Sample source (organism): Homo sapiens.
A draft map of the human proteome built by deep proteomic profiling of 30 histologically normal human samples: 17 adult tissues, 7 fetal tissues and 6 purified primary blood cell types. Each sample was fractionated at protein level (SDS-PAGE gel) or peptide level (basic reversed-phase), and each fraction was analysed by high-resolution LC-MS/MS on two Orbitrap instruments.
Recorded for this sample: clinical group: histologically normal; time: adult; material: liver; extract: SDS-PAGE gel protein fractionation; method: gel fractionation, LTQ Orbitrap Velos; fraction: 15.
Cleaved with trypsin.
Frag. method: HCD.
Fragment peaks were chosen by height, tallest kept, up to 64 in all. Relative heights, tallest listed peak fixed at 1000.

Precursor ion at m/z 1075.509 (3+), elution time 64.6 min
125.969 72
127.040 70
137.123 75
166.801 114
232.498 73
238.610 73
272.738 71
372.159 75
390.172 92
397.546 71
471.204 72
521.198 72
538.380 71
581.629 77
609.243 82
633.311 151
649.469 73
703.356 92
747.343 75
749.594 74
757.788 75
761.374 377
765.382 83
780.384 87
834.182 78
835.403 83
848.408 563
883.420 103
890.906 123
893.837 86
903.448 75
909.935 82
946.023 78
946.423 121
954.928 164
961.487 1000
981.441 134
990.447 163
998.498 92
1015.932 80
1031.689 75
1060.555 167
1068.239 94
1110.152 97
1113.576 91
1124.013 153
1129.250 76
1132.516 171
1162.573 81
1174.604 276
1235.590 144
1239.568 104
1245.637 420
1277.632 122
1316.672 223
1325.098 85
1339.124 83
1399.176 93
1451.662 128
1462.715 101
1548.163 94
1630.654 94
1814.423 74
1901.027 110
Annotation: 633.311 = y5; 761.374 = y7 +GA; 848.408 = y8 +S; 961.487 = y9 +L; 1060.555 = y10 +V; 1174.604 = y11 +N; 1245.637 = y12 +A; 1316.672 = y13 +A; 390.172 = b3 +ELM[+15.9949]; 1235.590 = b9; 1451.662 = b11 +SE; 890.906 = b14^2 +NSQ; 954.928 = b15^2 +Q; 990.447 = b16^2 +A; 1132.516 = b19^2 +ANV; 372.159 = b3-18; 946.423 = b15-17^2; 981.441 = b16-18^2; 1124.013 = b19-17^2
Possible sequences:
#1 ELM[+15.9949]WNFRELSENSQQAANVLSGAC[+57.0215]GLQR, 0.90
PTMs: oxidation on M3 and carbamidomethylation on C24; Calculated mass: 3223.5139 Da; Share of listed intensity explained: 55%; Bonds covered: 12 of 27; From protein: Acyl-coenzyme A synthetase ACSM2A, mitochondrial (ACSM2A, Q08AH3); Protein positions: 78-105